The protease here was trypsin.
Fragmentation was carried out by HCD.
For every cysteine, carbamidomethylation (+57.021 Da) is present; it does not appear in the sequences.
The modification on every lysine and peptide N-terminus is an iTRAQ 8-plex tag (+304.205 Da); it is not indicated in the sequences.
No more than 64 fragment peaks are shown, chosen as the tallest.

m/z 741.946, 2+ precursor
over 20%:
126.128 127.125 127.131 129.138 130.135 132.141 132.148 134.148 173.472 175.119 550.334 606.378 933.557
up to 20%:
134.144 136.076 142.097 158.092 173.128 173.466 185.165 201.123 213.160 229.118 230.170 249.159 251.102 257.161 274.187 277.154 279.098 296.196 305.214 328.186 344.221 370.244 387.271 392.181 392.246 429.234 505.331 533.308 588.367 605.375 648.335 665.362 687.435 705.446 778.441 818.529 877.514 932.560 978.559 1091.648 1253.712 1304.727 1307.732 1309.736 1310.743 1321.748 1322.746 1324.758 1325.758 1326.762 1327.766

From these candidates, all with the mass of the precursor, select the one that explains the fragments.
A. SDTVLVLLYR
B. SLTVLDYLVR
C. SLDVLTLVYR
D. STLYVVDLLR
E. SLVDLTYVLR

SLTVLDYLVR, candidate B. Matched b and y ions stand at 3 for A, 15 for B, 7 for C, 5 for D and 8 for E.

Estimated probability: 0.99
Peak annotations:
136.08	imm Y
158.09	y1-NH3
173.13	internal TV-CO
175.12	y1
185.17	internal VL-CO
201.12	internal TV
213.16	internal VL
229.12	internal LD
249.16	internal YL-CO
251.10	internal DY-CO
257.16	y2-NH3
274.19	y2
277.15	internal YL
279.10	internal DY
305.21	whole tag
328.19	internal VLD
370.24	y3-NH3
387.27	y3
392.18	internal LDY
392.25	b1
429.23	internal TVLD
505.33	b2
533.31	y4-NH3
550.33	y4
588.37	b3-H2O
606.38	b3
648.34	y5-NH3
665.36	y5
687.44	b4-H2O
705.45	b4
778.44	y6
818.53	b5
877.51	y7
933.56	b6
978.56	y8
1091.65	y9